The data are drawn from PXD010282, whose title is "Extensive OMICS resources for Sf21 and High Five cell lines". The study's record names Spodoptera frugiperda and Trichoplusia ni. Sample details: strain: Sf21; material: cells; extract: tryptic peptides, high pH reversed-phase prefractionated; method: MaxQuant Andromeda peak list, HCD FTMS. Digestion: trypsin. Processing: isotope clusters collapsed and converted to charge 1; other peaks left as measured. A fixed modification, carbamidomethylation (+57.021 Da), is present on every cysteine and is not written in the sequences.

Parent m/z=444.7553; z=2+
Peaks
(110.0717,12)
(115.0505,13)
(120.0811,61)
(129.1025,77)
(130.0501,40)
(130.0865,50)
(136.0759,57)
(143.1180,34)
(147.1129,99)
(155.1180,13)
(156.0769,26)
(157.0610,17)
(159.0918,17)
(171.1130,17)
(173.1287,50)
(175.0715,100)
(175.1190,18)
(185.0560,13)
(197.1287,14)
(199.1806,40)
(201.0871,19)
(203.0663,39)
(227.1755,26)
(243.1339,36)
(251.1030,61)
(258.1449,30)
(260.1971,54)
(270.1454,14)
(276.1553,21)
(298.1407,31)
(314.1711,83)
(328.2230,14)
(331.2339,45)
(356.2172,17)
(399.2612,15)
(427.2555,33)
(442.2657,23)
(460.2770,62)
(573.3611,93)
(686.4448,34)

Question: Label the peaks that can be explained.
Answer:
ion	m/z
y1 +K	147.1129
y2 +I	260.1971
y3 +A	331.2339
y4 +E	460.2770
y5 +I	573.3611
y6 +L	686.4448
b2 +DS	203.0663
y1-H2O	129.1025
y1-NH3	130.0865
y4-H2O	442.2657
b2-H2O	185.0560
b3-H2O	298.1407
a2	175.0715
LI-CO internal	199.1806
EA internal	201.0871
LI internal	227.1755
IE internal	243.1339
IEA internal	314.1711
LIE internal	356.2172
LIEA internal	427.2555

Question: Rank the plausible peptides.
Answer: DSLIEAIK
Match confidence: 99%

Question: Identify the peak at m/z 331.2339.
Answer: Peak at m/z 331.2339, assigned y3: the last 3 residues (AIK), charge 1+.

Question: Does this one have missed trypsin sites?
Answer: Zero.

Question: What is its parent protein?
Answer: RNA helicase (LOC118273201, A0A2H1WMD2, Spodoptera frugiperda), residues 249 to 256.